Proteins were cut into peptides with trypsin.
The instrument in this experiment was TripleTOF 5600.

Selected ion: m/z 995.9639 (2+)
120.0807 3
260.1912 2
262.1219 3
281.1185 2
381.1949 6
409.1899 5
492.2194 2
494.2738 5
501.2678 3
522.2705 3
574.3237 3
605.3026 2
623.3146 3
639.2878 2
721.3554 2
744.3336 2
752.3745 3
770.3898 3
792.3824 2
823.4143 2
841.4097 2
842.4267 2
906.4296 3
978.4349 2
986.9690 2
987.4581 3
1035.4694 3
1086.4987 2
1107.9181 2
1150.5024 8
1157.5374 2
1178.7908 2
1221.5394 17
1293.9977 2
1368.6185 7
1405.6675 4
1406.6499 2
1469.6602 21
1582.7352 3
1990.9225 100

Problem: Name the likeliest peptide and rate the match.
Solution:
1) GFGFITFADENAM[Oxidation]NEAIK | 0.99

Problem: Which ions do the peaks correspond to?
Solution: 120.08 = imm. F | 262.12 = b3 | 409.19 = b4 | 494.27 = a5 | 522.27 = b5 | 574.32 = y5 | 605.30 = b6-H2O | 623.31 = b6 | 721.36 = y6 | 752.37 = b7-H2O | 770.39 = b7 | 792.38 = y7 | 823.41 = b8-H2O | 841.41 = b8 | 906.43 = y8 | 986.97 = prec-H2O++ | 987.46 = prec-NH3++ | 1035.47 = y9 | 1086.50 = y10-CH4SO | 1150.50 = y10 | 1157.54 = y11-CH4SO | 1221.54 = y11 | 1368.62 = y12 | 1469.66 = y13 | 1582.74 = y14 | 1990.92 = prec

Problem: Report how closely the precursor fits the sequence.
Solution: The computed m/z is 995.9644; the error is therefore -0.5 ppm.

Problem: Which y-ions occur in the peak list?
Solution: y5, y6, y7, y8, y9, y10, y11, y12, y13 and y14.